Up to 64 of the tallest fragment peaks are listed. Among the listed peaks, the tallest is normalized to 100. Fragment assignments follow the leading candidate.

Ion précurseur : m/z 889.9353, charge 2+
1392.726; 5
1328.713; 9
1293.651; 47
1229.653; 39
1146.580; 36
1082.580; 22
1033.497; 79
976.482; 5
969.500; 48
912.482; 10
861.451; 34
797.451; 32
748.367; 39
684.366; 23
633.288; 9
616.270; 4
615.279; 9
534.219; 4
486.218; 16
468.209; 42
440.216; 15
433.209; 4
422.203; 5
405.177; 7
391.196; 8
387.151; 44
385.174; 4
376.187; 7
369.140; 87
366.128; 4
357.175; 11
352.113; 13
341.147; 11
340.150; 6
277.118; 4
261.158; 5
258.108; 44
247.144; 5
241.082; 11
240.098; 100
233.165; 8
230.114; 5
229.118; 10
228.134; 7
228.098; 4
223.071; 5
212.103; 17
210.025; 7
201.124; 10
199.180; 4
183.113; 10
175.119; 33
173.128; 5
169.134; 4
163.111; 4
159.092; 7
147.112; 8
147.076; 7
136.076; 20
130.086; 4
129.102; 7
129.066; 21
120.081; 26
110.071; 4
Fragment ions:
y1: 175.119
y3: 391.196
y6: 748.367
y7: 861.451
y8: 976.482
y9: 1033.497
y10: 1146.580
y11: 1293.651
y12: 1392.726
b2: 258.108
b3: 387.151
b4: 486.218
b5: 633.288
y6-CH4SO: 684.366
y7-CH4SO: 797.451
y8-CH4SO: 912.482
y9-CH4SO: 969.500
y10-CH4SO: 1082.580
y11-CH4SO: 1229.653
y12-CH4SO: 1328.713
b2-H2O: 240.098
b2-NH3: 241.082
b3-H2O: 369.140
b4-H2O: 468.209
b5-H2O: 615.279
a2: 230.114
EV-CO internal: 201.124
EV internal: 229.118
FI-CO internal: 233.165
VF internal: 247.144
FI internal: 261.158
QEV internal: 357.175
EVF internal: 376.187
FIGD internal: 433.209
imm(F): 120.081
Top candidate: EQEVFIGDLPLM[+15.9949]TDR (secure)
Modified residues: oxidation on M12
Precursor mass error: +0.2 ppm
Share of listed intensity explained: 81%
Bond coverage: 10 of 14
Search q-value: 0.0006
Neutral mass: 1777.856 Da
Order taken from the database: E1-Q2, P10-M12, T13-D14

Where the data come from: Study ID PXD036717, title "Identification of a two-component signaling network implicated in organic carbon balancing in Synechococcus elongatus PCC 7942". The sample is from Synechococcus elongatus PCC 7942 = FACHB-805. Experimental condition: strain: PCC 7942; material: cells; genotype: sucrose export strain (CscB-SPS); extract: streptavidin-enriched biotinylated proteins; comparison: RpaA-APEX2 bait versus parent strain without fusion. Proteolytic enzyme: trypsin. MS used: Q Exactive. Processing: isotope clusters collapsed and converted to charge 1; other peaks left as measured.